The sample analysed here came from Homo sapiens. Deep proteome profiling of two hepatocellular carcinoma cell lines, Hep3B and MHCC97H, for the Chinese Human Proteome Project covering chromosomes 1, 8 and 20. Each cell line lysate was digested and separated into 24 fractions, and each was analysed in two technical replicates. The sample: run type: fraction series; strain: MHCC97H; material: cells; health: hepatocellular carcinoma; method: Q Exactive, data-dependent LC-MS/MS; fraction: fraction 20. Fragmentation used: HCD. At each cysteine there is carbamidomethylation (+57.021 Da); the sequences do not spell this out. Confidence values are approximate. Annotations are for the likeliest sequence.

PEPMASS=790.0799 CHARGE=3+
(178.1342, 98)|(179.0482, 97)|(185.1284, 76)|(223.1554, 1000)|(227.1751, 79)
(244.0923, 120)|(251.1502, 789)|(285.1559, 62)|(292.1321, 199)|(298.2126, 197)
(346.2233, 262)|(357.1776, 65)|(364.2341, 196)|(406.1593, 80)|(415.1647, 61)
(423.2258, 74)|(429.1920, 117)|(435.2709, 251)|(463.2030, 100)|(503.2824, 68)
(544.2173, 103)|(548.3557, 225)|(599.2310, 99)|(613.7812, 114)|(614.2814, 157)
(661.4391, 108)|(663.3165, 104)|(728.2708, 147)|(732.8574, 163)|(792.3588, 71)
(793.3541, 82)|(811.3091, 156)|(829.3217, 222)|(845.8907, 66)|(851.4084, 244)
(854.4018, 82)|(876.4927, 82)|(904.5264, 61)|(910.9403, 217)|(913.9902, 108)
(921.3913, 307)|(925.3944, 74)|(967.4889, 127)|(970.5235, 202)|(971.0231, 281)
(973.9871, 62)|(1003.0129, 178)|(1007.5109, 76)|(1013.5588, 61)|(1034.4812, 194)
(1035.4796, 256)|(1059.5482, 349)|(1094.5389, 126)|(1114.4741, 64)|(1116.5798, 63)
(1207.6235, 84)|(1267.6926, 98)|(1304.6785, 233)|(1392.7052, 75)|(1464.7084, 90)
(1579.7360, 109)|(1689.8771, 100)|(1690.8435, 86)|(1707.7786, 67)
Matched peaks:
179.0482  y1
185.1284  LA internal
223.1554  a2
227.1751  IL internal
244.0923  QD internal
251.1502  b2
292.1321  y2
298.2126  ILA internal
346.2233  b3-H2O
357.1776  LQD internal
364.2341  b3
423.2258  PPID internal
429.1920  y3
435.2709  b4
544.2173  y4
548.3557  b5
661.4391  b6
732.8574  y12^2
845.8907  y14-NH3^2
851.4084  y7
854.4018  y14^2
904.5264  b8
910.9403  y15^2
967.4889  y16^2
970.5235  b17^2
971.0231  b17^2 isotope
1007.5109  y8
1059.5482  y18^2
1207.6235  y10
1304.6785  y11
1464.7084  y12
1579.7360  y13
Leading candidate: HILAILQDCPSLRPPIDHLC (confidence 0.99)
Calculated mass: 2367.2191 Da
Precursor error: -0.5 ppm
Share of listed intensity explained: 64%
Backbone bonds with an ion: 15 of 19
From protein: NADPH--cytochrome P450 reductase (POR, P16435)
Location: 426-445
Taxon: Homo sapiens
Neutral mass: 2367.218 Da